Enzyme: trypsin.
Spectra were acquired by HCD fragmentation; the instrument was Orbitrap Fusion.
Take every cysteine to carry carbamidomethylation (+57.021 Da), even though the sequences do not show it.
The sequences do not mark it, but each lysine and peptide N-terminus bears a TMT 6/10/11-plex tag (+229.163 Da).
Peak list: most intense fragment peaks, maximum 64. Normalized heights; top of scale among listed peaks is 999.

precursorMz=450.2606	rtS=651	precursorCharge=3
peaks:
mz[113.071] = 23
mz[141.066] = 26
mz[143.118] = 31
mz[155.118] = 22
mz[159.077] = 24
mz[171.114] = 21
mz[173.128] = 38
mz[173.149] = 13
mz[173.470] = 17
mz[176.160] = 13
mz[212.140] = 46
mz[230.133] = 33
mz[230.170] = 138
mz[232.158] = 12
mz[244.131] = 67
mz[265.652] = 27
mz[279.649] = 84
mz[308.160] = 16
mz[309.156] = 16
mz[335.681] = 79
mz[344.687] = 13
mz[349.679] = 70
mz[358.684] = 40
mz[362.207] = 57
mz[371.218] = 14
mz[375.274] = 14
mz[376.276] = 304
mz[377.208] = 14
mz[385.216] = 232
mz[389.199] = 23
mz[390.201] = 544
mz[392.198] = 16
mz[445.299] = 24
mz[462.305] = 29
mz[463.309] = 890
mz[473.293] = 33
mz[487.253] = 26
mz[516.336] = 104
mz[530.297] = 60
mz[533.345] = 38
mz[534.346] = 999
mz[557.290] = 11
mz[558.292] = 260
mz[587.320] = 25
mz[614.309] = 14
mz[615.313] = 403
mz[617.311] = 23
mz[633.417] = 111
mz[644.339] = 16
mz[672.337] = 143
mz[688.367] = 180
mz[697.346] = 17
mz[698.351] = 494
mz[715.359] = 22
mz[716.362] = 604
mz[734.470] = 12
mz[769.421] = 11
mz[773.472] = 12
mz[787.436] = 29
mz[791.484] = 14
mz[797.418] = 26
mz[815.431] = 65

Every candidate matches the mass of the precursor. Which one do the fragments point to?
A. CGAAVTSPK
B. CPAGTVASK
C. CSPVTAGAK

It's B: CPAGTVASK. Matched b and y ions by option: 3 for A, 13 for B and 2 for C.

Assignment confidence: 99%
Fragment matches: GT-18 internal = 141.07 | VA-28 internal = 143.12 | GT internal = 159.08 | VA internal = 171.11 | whole tag = 230.17 | y2^2 = 232.16 | a1 = 362.21 | y1 = 376.28 | b1 = 390.20 | y2-18 = 445.30 | y2 = 463.31 | b2 = 487.25 | y3-18 = 516.34 | a3 = 530.30 | y3 = 534.35 | b3 = 558.29 | a4 = 587.32 | b4 = 615.31 | y4 = 633.42 | a5 = 688.37 | b5-18 = 698.35 | b5 = 716.36 | y5 = 734.47 | y6-18 = 773.47 | a6 = 787.44 | y6 = 791.48 | b6-18 = 797.42 | b6 = 815.43